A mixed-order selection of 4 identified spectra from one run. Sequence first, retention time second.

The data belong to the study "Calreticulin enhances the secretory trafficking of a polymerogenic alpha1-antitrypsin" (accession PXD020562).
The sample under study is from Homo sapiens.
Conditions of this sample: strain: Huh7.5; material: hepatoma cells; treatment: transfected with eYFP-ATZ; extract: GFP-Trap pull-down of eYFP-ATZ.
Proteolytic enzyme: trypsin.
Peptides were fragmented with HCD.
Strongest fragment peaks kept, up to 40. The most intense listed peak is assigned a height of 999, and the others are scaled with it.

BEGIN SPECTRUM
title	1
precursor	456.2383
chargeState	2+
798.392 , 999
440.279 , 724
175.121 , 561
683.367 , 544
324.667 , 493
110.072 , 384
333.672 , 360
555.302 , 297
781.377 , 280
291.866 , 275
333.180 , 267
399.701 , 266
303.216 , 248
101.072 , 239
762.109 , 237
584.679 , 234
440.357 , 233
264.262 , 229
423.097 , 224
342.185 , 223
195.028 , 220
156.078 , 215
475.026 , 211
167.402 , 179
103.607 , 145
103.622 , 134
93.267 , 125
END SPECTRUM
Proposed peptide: LDQDHKR (prob. 99%)
Assignments:
798.392: y6+
440.279: y3+
175.121: y1+
683.367: y5+
110.072: imm. H
333.672: y5-NH3++
555.302: y4+
781.377: y6-NH3+
333.180: y5-H2O++
399.701: y6++
303.216: y2+
101.072: imm. Q
342.185: y5++
RT (min): 19.9

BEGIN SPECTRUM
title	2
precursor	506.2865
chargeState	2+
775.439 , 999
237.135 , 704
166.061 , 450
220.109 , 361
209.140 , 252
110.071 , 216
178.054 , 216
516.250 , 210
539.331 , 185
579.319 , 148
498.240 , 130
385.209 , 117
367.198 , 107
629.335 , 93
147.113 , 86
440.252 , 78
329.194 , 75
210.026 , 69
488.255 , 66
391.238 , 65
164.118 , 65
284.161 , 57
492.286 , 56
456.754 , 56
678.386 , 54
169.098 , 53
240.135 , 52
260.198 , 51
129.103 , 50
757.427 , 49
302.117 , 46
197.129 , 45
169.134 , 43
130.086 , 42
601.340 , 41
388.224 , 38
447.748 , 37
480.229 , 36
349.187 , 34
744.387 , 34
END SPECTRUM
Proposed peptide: VHPVSTMIK (prob. 99%)
Assignments:
775.439: y7+
237.135: b2+
209.140: a2+
110.071: imm. H
516.250: PVSTM internal
579.319: y5+
385.209: PVST internal
629.335: PVSTMI internal
147.113: y1+
391.238: y3+
284.161: PVS internal
492.286: y4+
456.754: y8++
678.386: y6+
260.198: y2+
129.103: y1-H2O+
757.427: y7-H2O+
197.129: PV internal
169.134: PV-CO internal
130.086: y1-NH3+
388.224: y7++
447.748: y8-H2O++
RT (min): 40.9

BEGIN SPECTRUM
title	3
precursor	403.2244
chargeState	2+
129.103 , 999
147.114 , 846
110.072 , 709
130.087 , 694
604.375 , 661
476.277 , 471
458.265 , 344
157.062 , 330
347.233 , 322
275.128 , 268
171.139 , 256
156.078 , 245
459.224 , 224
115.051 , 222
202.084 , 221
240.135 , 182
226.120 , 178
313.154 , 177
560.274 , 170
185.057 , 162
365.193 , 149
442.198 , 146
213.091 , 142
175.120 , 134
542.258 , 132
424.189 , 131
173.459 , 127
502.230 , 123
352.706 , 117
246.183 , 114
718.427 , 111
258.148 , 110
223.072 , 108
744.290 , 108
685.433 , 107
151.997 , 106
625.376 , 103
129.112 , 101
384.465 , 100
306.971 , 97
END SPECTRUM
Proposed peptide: SNKETVK (prob. 99%)
Assignments:
129.103: y1-H2O+
147.114: y1+
130.087: y1-NH3+
604.375: y5+
476.277: y4+
458.265: y4-H2O+
347.233: y3+
459.224: b4+
202.084: b2+
240.135: KE-H2O internal
313.154: b3-NH3+
560.274: b5+
185.057: b2-NH3+
442.198: b4-NH3+
542.258: b5-H2O+
246.183: y2+
718.427: y6+
258.148: KE internal
RT (min): 19.9

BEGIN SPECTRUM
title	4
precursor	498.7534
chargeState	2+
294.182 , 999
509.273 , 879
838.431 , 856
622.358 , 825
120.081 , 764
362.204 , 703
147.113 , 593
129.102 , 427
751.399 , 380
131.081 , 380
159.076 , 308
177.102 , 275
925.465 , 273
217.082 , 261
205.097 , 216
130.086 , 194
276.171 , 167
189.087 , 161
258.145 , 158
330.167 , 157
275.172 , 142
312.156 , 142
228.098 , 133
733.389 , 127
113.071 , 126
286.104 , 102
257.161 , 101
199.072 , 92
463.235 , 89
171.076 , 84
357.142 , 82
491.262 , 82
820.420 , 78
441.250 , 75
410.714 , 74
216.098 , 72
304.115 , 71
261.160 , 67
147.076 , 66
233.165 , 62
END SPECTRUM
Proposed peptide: ASSELFSQK (prob. 99%)
Assignments:
509.273: y4+
838.431: y7+
622.358: y5+
120.081: imm. F
362.204: y3+
147.113: y1+
129.102: y1-H2O+
751.399: y6+
131.081: a2+
159.076: b2+
925.465: y8+
217.082: SE internal
130.086: y1-NH3+
189.087: SE-CO internal
258.145: y2-NH3+
330.167: SEL internal
275.172: y2+
312.156: SEL-H2O internal
228.098: b3-H2O+
733.389: y6-H2O+
286.104: SSE-H2O internal
257.161: y2-H2O+
199.072: SE-H2O internal
463.235: y8++
357.142: b4-H2O+
491.262: y4-H2O+
820.420: y7-H2O+
410.714: y7-H2O++
216.098: SQ internal
304.115: SSE internal
261.160: LF internal
233.165: LF-CO internal
RT (min): 49.8